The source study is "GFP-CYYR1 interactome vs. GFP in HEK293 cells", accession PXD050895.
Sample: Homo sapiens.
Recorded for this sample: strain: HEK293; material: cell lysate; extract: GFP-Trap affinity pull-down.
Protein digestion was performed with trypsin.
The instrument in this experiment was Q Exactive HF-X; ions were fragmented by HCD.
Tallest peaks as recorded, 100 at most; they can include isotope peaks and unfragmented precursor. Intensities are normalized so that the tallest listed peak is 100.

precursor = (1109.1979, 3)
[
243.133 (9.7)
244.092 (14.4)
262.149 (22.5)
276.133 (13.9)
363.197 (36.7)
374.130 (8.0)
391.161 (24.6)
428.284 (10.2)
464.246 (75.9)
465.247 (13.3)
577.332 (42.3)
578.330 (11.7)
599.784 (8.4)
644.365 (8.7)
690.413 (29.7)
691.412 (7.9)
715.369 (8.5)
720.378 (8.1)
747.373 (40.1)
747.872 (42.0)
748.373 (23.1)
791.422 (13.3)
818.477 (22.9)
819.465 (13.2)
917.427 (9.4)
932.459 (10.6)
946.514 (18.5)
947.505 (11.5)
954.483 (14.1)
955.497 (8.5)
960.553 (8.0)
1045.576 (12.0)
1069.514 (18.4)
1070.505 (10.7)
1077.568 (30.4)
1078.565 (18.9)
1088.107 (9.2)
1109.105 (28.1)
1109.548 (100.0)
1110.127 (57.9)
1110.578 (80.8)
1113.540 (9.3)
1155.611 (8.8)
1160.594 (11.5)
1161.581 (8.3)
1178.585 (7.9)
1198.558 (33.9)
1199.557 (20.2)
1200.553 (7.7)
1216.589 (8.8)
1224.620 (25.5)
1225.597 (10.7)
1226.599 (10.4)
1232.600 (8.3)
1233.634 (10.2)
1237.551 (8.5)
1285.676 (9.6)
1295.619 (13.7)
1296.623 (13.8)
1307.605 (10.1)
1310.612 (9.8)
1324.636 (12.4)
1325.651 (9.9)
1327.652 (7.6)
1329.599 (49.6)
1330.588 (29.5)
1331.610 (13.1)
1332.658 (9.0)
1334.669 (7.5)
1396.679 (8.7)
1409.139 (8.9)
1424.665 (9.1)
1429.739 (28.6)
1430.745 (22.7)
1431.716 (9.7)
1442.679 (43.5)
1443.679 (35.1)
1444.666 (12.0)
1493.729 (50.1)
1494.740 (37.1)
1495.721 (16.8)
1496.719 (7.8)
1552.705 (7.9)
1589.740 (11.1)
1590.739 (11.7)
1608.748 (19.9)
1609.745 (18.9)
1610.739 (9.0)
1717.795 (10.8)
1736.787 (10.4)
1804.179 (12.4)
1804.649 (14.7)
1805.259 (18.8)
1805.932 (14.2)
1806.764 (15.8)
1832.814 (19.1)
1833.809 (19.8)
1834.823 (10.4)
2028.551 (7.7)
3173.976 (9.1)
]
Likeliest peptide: KTVVSEFYDEMIFQDPTAM(ox)MQQLLTTSR (prob. 0.99)
Mods: oxidation on M19
Chemical formula: C145H229N35O48S3
Monoisotopic mass: 3324.5716 Da
Explained intensity: 59%
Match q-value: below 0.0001
Protein: YEATS domain-containing protein 4 (YEATS4, O95619)
Residues the ladder does not order: K1-V4, S5-E6, S27-R28
Marked peaks:
y2: 262.149
y3: 363.197
y4: 464.246
y5: 577.332
y6: 690.413
y7: 818.477
y8: 946.514
y9: 1077.568
y10: 1224.620
y11: 1295.619
y12: 1396.679
y13: 1493.729
y13²⁺: 747.373
y14: 1608.748
y15: 1736.787
b4: 428.284
b6: 644.365
b7: 791.422
b8: 954.483
b9: 1069.514
b10: 1198.558
b10²⁺: 599.784
b11: 1329.599
b12: 1442.679
b13: 1589.740
b14: 1717.795
b15: 1832.814
y13-CH4SO: 1429.739
y13-CH4SO²⁺: 715.369
b12-H2O: 1424.665
internal QD: 244.092
internal FQ: 276.133
internal FQD: 391.161
y4 isotope: 465.247
y5 isotope: 578.330
y6 isotope: 691.412
y13²⁺ isotope: 747.872
y13²⁺ 2nd isotope: 748.373
y9 isotope: 1078.565
b10 isotope: 1199.557
b10 2nd isotope: 1200.553
y11 isotope: 1296.623
y13-CH4SO isotope: 1430.745
b12 isotope: 1443.679
y13 isotope: 1494.740
b13 isotope: 1590.739
y14 isotope: 1609.745
y14 2nd isotope: 1610.739
b15 isotope: 1833.809
b15 2nd isotope: 1834.823